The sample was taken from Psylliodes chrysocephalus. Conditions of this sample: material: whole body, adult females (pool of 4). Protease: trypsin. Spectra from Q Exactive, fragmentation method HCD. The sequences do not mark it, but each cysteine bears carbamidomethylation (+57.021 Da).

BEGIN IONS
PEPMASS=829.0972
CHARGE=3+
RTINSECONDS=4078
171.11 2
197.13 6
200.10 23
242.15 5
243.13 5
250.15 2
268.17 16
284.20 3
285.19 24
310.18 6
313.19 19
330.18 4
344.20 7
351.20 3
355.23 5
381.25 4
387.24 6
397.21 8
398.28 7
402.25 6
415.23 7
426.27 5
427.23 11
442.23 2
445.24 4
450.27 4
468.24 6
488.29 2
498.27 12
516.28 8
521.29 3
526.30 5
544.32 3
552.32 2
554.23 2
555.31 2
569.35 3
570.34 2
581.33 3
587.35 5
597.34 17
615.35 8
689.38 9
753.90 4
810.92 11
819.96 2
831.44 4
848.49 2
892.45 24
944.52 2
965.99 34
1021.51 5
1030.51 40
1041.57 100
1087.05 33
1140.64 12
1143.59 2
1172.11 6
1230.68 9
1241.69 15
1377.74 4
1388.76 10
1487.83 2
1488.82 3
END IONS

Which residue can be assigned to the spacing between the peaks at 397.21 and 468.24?
Observed 71.03, residue mass 71.04, matched to alanine (A).

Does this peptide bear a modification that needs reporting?
Negative.

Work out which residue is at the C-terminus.
K = lysine.

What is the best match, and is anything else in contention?
AAGLLEFYNEFPERPAVIASYK, 99%

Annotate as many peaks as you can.
171.11  internal GL
200.10  b3
242.15  internal AGL
243.13  internal LE
284.20  internal GLL
285.19  a4
310.18  y2
313.19  b4
355.23  internal AGLL
381.25  internal PAVI
397.21  y3
398.28  a5
426.27  b5
468.24  y4
554.23  internal EFYN
555.31  b6
581.33  y5
689.38  y12^2+
753.90  y13^2+
810.92  y14^2+
848.49  y8
892.45  y15^2+
965.99  y16^2+
1021.51  y17-H2O^2+
1030.51  y17^2+
1087.05  y18^2+
1143.59  y19^2+
1172.11  y20^2+
1230.68  y11
1377.74  y12
Probable co-eluting peptide: APVFTVPLSNIDNLR (2+), giving b3 268.17, y3 402.25, b4 415.23, b5 516.28, b6 615.35, y7 831.44, y9 1041.57, y10 1140.64, y11 1241.69, y12 1388.76, y13 1487.83